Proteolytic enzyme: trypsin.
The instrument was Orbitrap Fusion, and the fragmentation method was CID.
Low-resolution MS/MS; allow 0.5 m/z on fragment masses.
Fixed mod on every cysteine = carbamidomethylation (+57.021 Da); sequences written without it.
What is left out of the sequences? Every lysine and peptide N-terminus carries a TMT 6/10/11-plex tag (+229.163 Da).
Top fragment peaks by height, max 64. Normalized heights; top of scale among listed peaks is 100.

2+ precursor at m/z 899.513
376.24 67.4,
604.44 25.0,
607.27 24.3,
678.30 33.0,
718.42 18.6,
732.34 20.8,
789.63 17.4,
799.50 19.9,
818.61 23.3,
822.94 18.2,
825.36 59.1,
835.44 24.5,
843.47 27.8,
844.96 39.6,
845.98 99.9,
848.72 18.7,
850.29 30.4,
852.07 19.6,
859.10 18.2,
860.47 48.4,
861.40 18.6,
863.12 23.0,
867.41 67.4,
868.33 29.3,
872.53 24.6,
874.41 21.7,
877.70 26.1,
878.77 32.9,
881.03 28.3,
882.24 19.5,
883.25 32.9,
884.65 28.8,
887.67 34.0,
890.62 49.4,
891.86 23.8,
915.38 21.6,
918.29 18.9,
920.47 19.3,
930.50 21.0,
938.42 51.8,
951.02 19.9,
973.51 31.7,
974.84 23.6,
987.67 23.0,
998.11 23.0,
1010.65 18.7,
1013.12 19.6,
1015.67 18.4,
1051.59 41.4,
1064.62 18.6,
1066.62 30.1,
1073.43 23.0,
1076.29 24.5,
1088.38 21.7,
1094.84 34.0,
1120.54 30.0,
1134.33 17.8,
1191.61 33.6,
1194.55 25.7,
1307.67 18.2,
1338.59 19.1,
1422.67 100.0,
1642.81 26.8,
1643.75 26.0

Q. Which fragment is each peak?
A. 376.24 (y1), 604.44 (y3), 732.34 (y4), 860.47 (y5), 973.51 (y6), 1120.54 (y7), 1191.61 (y8), 1338.59 (y9), 607.27 (b3), 678.30 (b4), 825.36 (b5), 938.42 (b6), 1066.62 (b7), 1194.55 (b8), 1307.67 (b9), 1422.67 (b10), 920.47 (b6-H2O), 890.62 (prec-H2O^2+), 861.40 (y5 iso1)

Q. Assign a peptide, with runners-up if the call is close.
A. ETFAFIQQLDK
Chance of being right: 99%

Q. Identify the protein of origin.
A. Nesprin-2 (SYNE2, Q8WXH0), residues 6019 to 6029.

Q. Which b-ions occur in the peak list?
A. b3, b4, b5, b6, b7, b8, b9 and b10.

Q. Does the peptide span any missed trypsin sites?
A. None were missed.

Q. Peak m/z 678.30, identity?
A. Peak m/z 678.30 -> b4: the first 4 residues (ETFA), charge 1+.